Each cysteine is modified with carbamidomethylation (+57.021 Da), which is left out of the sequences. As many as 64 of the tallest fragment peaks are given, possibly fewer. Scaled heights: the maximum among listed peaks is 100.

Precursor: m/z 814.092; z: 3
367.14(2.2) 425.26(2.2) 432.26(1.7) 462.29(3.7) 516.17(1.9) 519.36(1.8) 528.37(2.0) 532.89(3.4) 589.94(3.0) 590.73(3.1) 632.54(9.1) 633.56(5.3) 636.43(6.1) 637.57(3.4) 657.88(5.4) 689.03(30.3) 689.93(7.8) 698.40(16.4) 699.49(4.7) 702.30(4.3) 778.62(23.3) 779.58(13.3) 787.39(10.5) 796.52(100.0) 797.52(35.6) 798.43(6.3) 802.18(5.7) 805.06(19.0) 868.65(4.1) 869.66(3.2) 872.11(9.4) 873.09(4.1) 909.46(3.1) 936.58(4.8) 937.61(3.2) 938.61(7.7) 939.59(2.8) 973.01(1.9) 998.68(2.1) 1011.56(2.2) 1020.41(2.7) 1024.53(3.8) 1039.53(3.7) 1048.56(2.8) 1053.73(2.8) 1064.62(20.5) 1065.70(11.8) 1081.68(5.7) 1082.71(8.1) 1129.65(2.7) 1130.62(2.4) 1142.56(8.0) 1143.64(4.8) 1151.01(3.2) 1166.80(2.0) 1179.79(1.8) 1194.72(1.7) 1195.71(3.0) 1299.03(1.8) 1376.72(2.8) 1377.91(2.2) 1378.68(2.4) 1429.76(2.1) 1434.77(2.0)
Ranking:
* M(diox)AQRPYQMPQLPVAVPQQGLR, probability 0.85
Theoretical neutral mass: 2439.2515 Da
Cleavages seen: 6 of 20
Protein match: Protein TANC2 (TANC2, Q9HCD6)
Protein's organism: Homo sapiens
Residues whose order the peaks leave open: M1-R4, P5-Q10, P12-V13, A14-V15, P16-Q18, G19-R21
Fragment annotation: 689.03 is b11²⁺, 1064.62 is y10, 698.40 is y6, 1065.70 is y10 M+1, 872.11 is b15²⁺, 632.54 is b10²⁺, 699.49 is y6 M+1, 868.65 is y8, 532.89 is y10²⁺, 1376.72 is b11, 1048.56 is b18²⁺, 1020.41 is b8-H2O, 1377.91 is b11 M+1, 519.36 is b4

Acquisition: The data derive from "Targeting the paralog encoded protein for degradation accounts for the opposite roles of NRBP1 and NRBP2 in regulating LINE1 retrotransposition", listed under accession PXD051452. Biological source: Homo sapiens. Sample details: strain: MCF-7; material: cells; extract: immunoprecipitate, in-gel trypsin digest. Digestion was done with trypsin. Fragment m/z values are accurate only to about 0.5.